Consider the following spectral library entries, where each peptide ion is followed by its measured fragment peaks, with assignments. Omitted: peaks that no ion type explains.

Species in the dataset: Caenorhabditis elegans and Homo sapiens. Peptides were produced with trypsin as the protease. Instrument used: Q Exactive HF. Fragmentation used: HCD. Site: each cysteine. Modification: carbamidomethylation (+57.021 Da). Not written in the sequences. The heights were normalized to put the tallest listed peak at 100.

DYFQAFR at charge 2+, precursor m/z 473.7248
```
(84.045,22.2) "imm(Q-NH3)"
(88.040,15.4) "a1"
(101.072,20.6) "imm(Q)"
(112.087,8.9) "imm(R-NH3)"
(120.081,100.0) "imm(F)"
(136.076,66.1) "imm(Y)"
(158.092,14.6) "y1-NH3"
(175.119,74.9) "y1"
(251.102,74.9) "a2"
(393.224,15.3) "y3"
(504.254,9.3) "y4-NH3"
(521.285,21.2) "y4"
(668.353,28.4) "y5"
```
Confidence: fairly confident

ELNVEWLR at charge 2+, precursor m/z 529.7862
```
(84.045,16.2) "imm(E-H2O)"
(86.097,100.0) "imm(L/I)"
(87.056,14.1) "imm(N)"
(102.055,29.4) "a1"
(159.092,10.4) "imm(W)"
(175.119,43.3) "y1"
(215.139,64.2) "a2"
(225.123,25.6) "b2-H2O"
(243.134,10.8) "b2"
(271.176,9.1) "y2-NH3"
(288.203,11.9) "y2"
(339.166,30.5) "b3-H2O"
(474.284,33.7) "y3"
(585.319,7.5) "y4-H2O"
(603.325,46.9) "y4"
(702.395,22.2) "y5"
(799.413,9.4) "y6-NH3"
(816.438,34.2) "y6"
```
Confidence: confident

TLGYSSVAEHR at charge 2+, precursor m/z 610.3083
```
(86.097,34.8) "imm(L/I)"
(102.055,10.9) "imm(E)"
(110.072,17.1) "imm(H)"
(112.087,4.4) "imm(R-NH3)"
(136.076,25.4) "imm(Y)"
(143.118,9.3) "internal LG-CO"
(158.093,6.2) "y1-NH3"
(169.098,5.1) "internal SV-H2O"
(171.113,6.3) "internal LG"
(175.119,28.6) "y1"
(187.108,5.1) "internal SV"
(187.144,100.0) "a2"
(193.098,10.8) "internal GY-CO"
(197.129,6.2) "b2-H2O"
(201.087,6.0) "internal AE"
(215.139,34.7) "b2"
(221.093,5.1) "internal GY"
(244.166,17.0) "a3"
(254.150,3.7) "b3-H2O"
(272.160,18.3) "b3"
(312.179,19.1) "y2"
(503.246,4.3) "y9²⁺"
(512.258,15.5) "y4"
(698.360,14.0) "y6"
(785.393,29.2) "y7"
(948.459,7.0) "y8"
(1005.477,49.0) "y9"
```
Confidence: confident

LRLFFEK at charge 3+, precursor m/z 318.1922
```
(84.045,2.6) "imm(E-H2O)"
(84.081,16.8) "imm(K-NH3)"
(86.097,45.0) "imm(L/I)"
(102.056,5.1) "imm(E)"
(112.087,2.0) "imm(R-NH3)"
(120.081,100.0) "imm(F)"
(129.102,22.8) "y1-H2O"
(130.087,19.7) "y1-NH3"
(147.113,29.1) "y1"
(212.116,1.8) "y3²⁺"
(249.123,9.3) "internal FE-CO"
(253.166,30.9) "b2-NH3"
(258.145,19.3) "y2-H2O"
(267.150,2.2) "internal FF-CO"
(270.193,29.3) "b2"
(276.155,9.0) "y2"
(277.118,2.8) "internal FE"
(295.144,1.5) "internal FF"
(355.281,7.6) "a3"
(383.277,12.6) "b3"
(417.259,2.5) "internal RLF"
(420.244,4.6) "y6²⁺"
(423.224,10.9) "y3"
(502.350,5.7) "a4"
(530.345,5.2) "b4"
(564.331,2.3) "internal RLFF"
(570.292,1.8) "y4"
```
Confidence: confident